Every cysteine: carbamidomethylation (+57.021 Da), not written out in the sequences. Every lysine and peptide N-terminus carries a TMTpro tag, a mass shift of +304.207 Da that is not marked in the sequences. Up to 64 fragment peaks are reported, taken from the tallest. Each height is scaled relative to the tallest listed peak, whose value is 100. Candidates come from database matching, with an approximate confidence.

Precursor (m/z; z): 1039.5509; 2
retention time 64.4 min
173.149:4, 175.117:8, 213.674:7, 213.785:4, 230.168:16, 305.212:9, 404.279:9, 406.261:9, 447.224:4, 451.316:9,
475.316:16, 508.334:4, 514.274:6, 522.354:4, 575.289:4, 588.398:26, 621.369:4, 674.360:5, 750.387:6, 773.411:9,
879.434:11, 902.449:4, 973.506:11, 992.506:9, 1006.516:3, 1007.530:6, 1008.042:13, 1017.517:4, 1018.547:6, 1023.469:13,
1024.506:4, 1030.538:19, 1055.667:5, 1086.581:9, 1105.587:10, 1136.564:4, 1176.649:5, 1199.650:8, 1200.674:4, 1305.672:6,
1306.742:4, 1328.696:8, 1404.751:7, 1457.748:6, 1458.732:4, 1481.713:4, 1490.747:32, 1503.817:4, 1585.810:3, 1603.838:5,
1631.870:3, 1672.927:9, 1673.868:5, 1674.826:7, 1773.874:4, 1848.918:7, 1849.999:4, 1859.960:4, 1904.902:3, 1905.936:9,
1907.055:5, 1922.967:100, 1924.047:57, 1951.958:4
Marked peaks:
y1 +R: 175.12
y4 +GQS: 447.22
y5 +Q: 575.29
y6 +V: 674.36
y7 +V: 773.41
y8 +E: 902.45
y9 +A: 973.51
y10 +L: 1086.58
y11 +L: 1199.65
y12 +E: 1328.70
y13 +E: 1457.75
y14 +Q: 1585.81
b1 +T: 406.26
b4 +SQE: 750.39
b5 +E: 879.43
b6 +L: 992.51
b7 +L: 1105.59
b8 +A: 1176.65
b9 +E: 1305.67
b10 +V: 1404.75
b11 +V: 1503.82
b12 +Q: 1631.87
p-18(2+): 1030.54
tag ion: 305.21
Candidates, best first:
1) TSQEELLAEVVQGQSR - confident
Elemental formula: C81[13C]7H149N23[15N]2O32
Calculated mass: 2077.0976 Da
Precursor mass error: -5.0 ppm
Cleavages seen: 13 of 15
Protein match: Zinc finger CCCH domain-containing protein 14 (ZC3H14, Q6PJT7)
Location: 389-404
Observed mass: 2077.087 Da
Residues whose order the peaks leave open: G13-S15

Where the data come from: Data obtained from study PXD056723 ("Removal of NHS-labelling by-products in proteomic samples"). Species listed for the study: Homo sapiens and Bos taurus. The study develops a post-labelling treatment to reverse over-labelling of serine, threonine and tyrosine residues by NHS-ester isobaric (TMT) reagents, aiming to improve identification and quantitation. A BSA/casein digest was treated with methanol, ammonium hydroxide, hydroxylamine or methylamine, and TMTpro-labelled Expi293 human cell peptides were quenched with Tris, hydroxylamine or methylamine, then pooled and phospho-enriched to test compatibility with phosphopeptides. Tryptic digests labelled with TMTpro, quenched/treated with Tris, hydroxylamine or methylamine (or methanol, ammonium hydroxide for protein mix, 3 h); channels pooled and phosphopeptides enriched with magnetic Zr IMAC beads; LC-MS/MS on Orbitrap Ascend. Conditions of this sample: strain: Expi293; material: cell line tryptic peptides; treatment: Tris quench. Enzyme: trypsin. Mass spectrometer Orbitrap Ascend, fragmentation HCD.